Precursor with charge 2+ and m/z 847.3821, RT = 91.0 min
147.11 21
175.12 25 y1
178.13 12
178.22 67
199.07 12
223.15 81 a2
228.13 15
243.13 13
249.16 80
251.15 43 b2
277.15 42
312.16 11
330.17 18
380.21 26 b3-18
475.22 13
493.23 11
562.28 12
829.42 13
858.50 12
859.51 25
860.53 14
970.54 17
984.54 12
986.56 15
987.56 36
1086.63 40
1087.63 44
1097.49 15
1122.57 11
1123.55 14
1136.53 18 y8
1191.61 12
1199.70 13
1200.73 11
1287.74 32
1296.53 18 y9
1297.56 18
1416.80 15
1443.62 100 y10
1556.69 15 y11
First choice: HIFC[+57.0215]YLYSC[+57.0215]FQR - highly likely
Mods: carbamidomethylation on C4 and carbamidomethylation on C9
Calculated mass: 1692.7541 Da
Error: -2.6 ppm
Intensity explained: 32%
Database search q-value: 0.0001
Source protein: Ubiquitin conjugation factor E4 A (UBE4A, Q14139)
Protein positions: 172-183
Protein's organism: Homo sapiens
Measured neutral mass: 1692.750 Da

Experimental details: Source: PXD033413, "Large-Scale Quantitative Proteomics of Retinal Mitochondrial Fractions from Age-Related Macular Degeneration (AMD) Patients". Source species: Homo sapiens. Sample conditions: material: retinal pigment epithelium, organelle-enriched fraction; clinical group: no AMD (Minnesota Grading System stage 1). Protein cleavage by trypsin. Analysis was carried out on Orbitrap Fusion Lumos.